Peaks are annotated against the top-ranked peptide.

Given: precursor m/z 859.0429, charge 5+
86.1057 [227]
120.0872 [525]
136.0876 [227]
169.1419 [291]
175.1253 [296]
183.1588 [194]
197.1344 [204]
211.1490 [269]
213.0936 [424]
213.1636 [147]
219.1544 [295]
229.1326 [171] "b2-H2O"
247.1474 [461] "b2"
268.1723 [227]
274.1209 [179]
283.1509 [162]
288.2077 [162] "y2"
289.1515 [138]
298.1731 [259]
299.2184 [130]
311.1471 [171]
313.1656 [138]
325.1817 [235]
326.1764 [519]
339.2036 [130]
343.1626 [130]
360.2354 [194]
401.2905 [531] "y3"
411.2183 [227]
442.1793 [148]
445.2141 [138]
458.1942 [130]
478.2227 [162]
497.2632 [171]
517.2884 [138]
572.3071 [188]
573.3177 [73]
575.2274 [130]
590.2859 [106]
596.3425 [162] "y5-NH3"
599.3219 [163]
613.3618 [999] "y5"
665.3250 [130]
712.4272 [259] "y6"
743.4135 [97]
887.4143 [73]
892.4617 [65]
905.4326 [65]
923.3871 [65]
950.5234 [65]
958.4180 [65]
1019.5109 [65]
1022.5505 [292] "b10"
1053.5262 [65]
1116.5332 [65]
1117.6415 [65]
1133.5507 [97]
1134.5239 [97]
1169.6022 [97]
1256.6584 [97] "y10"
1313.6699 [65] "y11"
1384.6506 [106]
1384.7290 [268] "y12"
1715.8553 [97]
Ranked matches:
1. FVLVNAGSYALPLAQSMGYGLDLGC[Carbamidomethyl]LPVAGSFYFVPDLLR | 0.60
2. anything else | 0.40
Neutral mass: 4290.178 Da

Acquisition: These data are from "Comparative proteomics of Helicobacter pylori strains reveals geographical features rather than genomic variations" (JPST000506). Sample details: organism: Helicobacter pylori. The protease here was trypsin.